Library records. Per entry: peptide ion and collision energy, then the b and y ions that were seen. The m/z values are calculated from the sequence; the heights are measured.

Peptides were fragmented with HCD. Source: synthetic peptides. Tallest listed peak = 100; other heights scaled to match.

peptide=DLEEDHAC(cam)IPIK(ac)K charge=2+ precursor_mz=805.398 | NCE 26
147.113;21 y1
229.118;11 b2
317.218;58 y2
358.161;6 b3
430.302;5 y3
436.257;9 y7++
487.203;3 b4
504.787;24 y8++
527.355;100 y4
542.224;2 b9++
562.300;15 y9++
590.751;4 b10++
602.230;4 b5
626.821;20 y10++
640.439;11 y5
691.343;29 y11++
732.345;6 b12++
739.289;17 b6
747.885;31 y12++
800.470;21 y6
810.326;26 b7
871.507;26 y7
970.357;35 b8
1008.566;17 y8
1083.441;92 b9
1123.593;11 y9
1180.494;4 b10
1252.635;7 y10
1293.578;34 b11
1381.678;2 y11
1463.683;15 b12

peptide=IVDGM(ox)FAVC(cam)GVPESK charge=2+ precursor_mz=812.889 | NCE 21
147.113;2 y1
213.160;9 b2
234.145;7 y2
328.187;4 b3
385.208;1 b4
460.240;100 y4
532.244;6 b5
559.309;2 y5
616.330;9 y6
649.299;3 y12++
679.312;5 b6
706.813;6 y13++
750.349;8 b7
756.347;4 y14++
776.361;21 y7
849.417;10 b8
875.429;13 y8
946.466;14 y9
1009.448;4 b9
1066.470;5 b10
1093.535;11 y10
1165.538;40 b11
1240.570;2 y11
1297.592;5 y12
1391.633;2 b13
1412.618;14 y13
1478.665;1 b14

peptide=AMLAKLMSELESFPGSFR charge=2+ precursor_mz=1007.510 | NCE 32
175.119;65 y1
203.085;54 b2
316.169;97 b3
387.206;44 b4
466.241;6 y4
515.301;9 b5
563.294;56 y5
628.385;56 b6
710.362;13 y6
759.426;22 b7
797.394;41 y7
803.404;6 b15++
814.411;28 y14++
906.472;10 y16++
926.437;31 y8
975.500;8 b9
1039.521;36 y9
1168.563;23 y10
1217.627;5 b11
1255.595;81 y11
1386.636;100 y12
1499.720;87 y13
1605.802;12 b15
1627.815;25 y14
1698.852;11 y15

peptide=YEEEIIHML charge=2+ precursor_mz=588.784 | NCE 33
132.102;6 y1
263.142;12 y2
293.113;50 b2
400.201;100 y3
422.156;8 b3
457.716;3 b7++
513.285;26 y4
551.198;8 b4
626.369;13 y5
664.282;4 b5
755.412;14 y6
777.367;3 b6
884.455;37 y7
914.425;3 b7
1013.497;17 y8

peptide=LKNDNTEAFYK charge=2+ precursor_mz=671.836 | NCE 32
147.113;24 y1
242.186;31 b2
310.176;34 y2
356.229;10 b3
457.245;19 y3
471.256;6 b4
528.282;22 y4
585.299;3 b5
615.293;62 y10++
657.324;10 y5
758.372;9 y6
815.389;3 b7
872.415;17 y7
886.427;7 b8
987.442;21 y8
1033.495;9 b9
1101.485;100 y9
1196.558;4 b10
1229.580;2 y10

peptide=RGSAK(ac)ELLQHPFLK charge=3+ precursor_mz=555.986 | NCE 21
147.113;26 y1
260.197;6 y2
271.656;6 b5++
321.192;4 y5++
336.177;26 b6++
385.221;4 y6++
392.719;31 b7++
441.763;7 y7++
449.261;24 b8++
498.305;27 y8++
504.318;54 y4
513.291;4 b9++
542.305;7 b5
581.820;71 b10++
641.377;40 y5
671.347;45 b6
703.881;40 b12++
726.914;6 y12++
760.423;100 b13++
769.436;69 y6
784.431;53 b7
882.520;37 y7
897.515;19 b8
995.604;6 y8
1025.574;15 b9

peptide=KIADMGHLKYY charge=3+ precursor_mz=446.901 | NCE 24
182.081;30 y1
242.186;9 b2
345.145;17 y2
362.195;13 y5++
377.189;17 b7++
428.250;26 b4
433.731;4 b8++
456.226;70 y7++
473.239;9 y3
497.779;13 b9++
513.739;9 y8++
549.258;100 y9++
579.310;26 b10++
586.324;17 y4
605.800;100 y10++
616.312;4 b6
753.371;4 b7
780.404;4 y6
866.455;9 b8

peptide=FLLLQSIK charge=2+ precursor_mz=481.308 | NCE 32
147.113;6 y1
260.197;5 y2
261.160;32 b2
347.229;17 y3
374.244;5 b3
475.287;16 y4
588.372;41 y5
701.456;100 y6
814.540;20 y7

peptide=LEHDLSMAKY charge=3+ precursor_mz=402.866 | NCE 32
182.081;21 y1
190.600;2 b3++
243.134;4 b2
248.114;24 b4++
256.630;4 y4++
310.176;66 y2
348.172;10 b6++
380.193;29 b3
381.213;50 y3
449.210;10 b8++
482.731;3 y8++
495.220;100 b4
512.254;24 y4
513.258;6 b9++
599.286;17 y5
608.304;18 b5
712.370;2 y6
827.397;5 y7

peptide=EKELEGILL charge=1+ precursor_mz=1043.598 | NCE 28
245.186;6 y2
258.145;8 b2
387.187;11 b3
500.271;16 b4
629.314;26 b5
686.336;20 b6
799.420;100 b7
912.504;79 b8

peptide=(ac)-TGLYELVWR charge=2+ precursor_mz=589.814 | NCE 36
175.119;19 y1
201.087;3 b2
287.179;2 y4++
314.171;35 b3
361.198;26 y2
433.232;2 y6++
460.267;23 y3
477.234;11 b4
573.351;43 y4
606.277;7 b5
702.393;53 y5
865.457;100 y6
978.541;4 y7
1035.562;9 y8